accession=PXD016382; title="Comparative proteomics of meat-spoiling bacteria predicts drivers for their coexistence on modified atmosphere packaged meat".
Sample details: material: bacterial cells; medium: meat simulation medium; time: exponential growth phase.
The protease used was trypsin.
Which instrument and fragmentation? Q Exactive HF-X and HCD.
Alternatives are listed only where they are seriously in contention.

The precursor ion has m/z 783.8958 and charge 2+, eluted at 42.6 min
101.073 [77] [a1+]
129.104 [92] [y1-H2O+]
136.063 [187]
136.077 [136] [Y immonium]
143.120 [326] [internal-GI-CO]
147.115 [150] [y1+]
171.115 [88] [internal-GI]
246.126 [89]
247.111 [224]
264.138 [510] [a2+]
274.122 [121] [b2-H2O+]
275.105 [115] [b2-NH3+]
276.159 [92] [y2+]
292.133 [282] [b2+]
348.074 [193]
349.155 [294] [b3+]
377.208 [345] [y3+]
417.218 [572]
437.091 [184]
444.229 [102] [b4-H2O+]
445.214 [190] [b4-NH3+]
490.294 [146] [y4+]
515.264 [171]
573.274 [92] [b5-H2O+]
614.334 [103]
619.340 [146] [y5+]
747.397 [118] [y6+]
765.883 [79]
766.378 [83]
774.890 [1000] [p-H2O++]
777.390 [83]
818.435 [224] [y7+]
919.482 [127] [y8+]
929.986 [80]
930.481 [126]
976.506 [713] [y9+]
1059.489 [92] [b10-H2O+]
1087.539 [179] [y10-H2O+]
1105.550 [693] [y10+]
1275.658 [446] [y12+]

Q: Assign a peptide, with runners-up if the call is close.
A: QYGIEGTAQEITEK - 99%

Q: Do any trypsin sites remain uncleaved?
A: Count: 0.

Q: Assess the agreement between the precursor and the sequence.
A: By calculation the m/z is 783.8859, which means an error of +12.6 ppm.

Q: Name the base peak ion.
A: m/z 774.890, ion p-H2O++, the whole peptide after loss of water.